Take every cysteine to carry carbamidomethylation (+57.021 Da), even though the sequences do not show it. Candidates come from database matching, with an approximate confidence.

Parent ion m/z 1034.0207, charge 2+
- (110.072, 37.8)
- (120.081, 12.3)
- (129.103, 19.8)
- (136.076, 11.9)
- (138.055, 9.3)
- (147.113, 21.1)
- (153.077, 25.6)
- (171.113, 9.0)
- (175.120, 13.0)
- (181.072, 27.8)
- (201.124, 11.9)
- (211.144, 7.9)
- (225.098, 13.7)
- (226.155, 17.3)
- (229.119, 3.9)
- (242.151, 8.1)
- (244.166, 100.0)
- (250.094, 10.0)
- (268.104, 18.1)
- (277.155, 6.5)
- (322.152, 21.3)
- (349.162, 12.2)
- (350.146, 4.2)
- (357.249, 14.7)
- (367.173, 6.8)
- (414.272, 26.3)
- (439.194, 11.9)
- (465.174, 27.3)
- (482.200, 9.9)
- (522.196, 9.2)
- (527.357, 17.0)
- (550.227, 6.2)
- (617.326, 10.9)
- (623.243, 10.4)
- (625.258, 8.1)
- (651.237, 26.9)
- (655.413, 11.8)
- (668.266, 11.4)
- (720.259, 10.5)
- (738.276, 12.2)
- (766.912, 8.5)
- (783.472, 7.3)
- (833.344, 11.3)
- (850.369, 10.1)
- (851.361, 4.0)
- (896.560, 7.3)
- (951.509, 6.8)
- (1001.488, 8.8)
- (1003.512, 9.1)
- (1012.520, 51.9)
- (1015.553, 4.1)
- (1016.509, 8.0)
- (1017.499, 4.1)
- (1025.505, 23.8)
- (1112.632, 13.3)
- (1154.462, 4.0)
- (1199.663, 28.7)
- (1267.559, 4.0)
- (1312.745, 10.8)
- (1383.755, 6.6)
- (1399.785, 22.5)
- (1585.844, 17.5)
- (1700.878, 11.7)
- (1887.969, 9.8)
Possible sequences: {"[Carbamyl]-HSVDGESLSSELQQLGLPK": "99%"}
Molecular formula: C87H143N25O33; Intensity explained: 61%; Species: Homo sapiens
Matched peaks:
* 110.072 = immonium H
* 129.103 = y1-H2O
* 147.113 = y1
* 153.077 = a1
* 171.113 = LG internal
* 181.072 = b1
* 201.124 = SL internal
* 211.144 = LP internal
* 226.155 = y2-H2O
* 242.151 = LQ internal
* 244.166 = y2
* 250.094 = b2-H2O
* 268.104 = b2
* 349.162 = b3-H2O
* 357.249 = y3
* 367.173 = b3
* 414.272 = y4
* 482.200 = b4
* 527.357 = y5
* 655.413 = y6
* 668.266 = b6
* 783.472 = y7
* 850.369 = b8-H2O
* 896.560 = y8
* 1025.505 = precursor-NH3++
* 1112.632 = y10
* 1199.663 = y11
* 1312.745 = y12
* 1399.785 = y13
* 1585.844 = y15
* 1700.878 = y16

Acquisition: The sample analysed here came from Homo sapiens. Sample details: material: bladder tissue; method: LC-MS/MS, Q Exactive HF. Protease for the digest: trypsin. Acquired with HCD fragmentation.